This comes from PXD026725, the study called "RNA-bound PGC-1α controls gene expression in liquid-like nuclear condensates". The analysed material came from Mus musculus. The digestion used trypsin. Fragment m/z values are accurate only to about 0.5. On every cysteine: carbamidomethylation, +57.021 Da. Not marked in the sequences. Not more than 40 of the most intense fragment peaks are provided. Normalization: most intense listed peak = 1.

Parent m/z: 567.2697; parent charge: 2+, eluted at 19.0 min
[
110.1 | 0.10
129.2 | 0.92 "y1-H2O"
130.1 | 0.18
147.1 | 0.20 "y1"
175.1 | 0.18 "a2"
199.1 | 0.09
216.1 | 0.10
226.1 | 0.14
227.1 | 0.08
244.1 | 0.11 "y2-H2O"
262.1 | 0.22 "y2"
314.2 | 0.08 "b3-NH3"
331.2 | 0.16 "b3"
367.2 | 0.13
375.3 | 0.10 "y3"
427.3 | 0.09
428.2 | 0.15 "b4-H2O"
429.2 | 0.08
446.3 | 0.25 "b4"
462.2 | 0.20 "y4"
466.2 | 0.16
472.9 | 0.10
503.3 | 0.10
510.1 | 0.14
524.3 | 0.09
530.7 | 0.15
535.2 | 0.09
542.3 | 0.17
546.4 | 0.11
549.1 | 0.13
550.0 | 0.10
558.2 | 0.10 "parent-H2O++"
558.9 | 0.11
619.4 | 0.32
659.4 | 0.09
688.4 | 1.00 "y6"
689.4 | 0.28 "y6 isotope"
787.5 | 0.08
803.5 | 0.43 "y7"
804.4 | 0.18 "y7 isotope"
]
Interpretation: DSKDPESLDK, 0.99
Mods: none | Mass error: +0.0 ppm | Intensity explained: 61% | Backbone bonds with an ion: 6 of 9 | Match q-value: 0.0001 | Protein match: Microtubule-associated protein (Map4, A0A0G2JFH2) | Position in protein: 960-969 | Order not shown by the fragments: D1-K3, P5-E6